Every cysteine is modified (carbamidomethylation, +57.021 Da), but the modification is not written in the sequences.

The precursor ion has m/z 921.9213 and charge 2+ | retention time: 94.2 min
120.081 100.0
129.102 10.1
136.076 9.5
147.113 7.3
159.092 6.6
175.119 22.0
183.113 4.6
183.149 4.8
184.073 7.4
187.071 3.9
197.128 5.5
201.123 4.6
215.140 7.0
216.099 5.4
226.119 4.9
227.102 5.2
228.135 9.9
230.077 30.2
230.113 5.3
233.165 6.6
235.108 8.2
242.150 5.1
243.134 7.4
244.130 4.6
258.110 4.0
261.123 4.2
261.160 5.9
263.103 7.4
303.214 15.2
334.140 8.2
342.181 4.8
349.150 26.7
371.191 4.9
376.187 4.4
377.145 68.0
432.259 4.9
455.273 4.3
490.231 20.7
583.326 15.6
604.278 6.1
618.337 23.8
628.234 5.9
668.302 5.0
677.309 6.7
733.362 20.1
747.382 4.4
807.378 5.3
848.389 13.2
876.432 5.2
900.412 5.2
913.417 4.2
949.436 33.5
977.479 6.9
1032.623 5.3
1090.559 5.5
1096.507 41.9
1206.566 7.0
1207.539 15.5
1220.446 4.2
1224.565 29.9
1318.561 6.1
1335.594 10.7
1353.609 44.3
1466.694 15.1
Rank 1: (+43.01)-ADFLEQFTDDWEKR
Confidence: 90%
Could also be: none in contention
Chemical formula: C82H115N21O28
Error: +3.3 ppm
Backbone bonds with an ion: 12 of 13
Ion assignments: imm. F = 120.081 | imm. W = 159.092 | y1 = 175.119 | int(LE-CO) = 215.140 | b2 = 230.077 | int(EQ-CO) = 230.113 | int(FL-CO) = 233.165 | int(DF-CO) = 235.108 | int(LE) = 243.134 | int(EQ) = 258.110 | int(FL) = 261.160 | int(DF) = 263.103 | y2 = 303.214 | a3 = 349.150 | int(LEQ) = 371.191 | int(DFL) = 376.187 | b3 = 377.145 | y3 = 432.259 | b4 = 490.231 | y9-NH3²⁺ = 604.278 | y4 = 618.337 | y10-H2O²⁺ = 668.302 | y10²⁺ = 677.309 | y5 = 733.362 | y12²⁺ = 807.378 | y6 = 848.389 | y7 = 949.436 | y8 = 1096.507 | y9-NH3 = 1207.539 | y9 = 1224.565 | y10-H2O = 1335.594 | y10 = 1353.609 | y11 = 1466.694

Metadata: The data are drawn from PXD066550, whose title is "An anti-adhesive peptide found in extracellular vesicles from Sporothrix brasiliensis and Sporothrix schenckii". Material from Sporothrix sp. was analysed. Protease for the digest: trypsin. The instrument in this experiment was Orbitrap Exploris 480; ions were fragmented by HCD.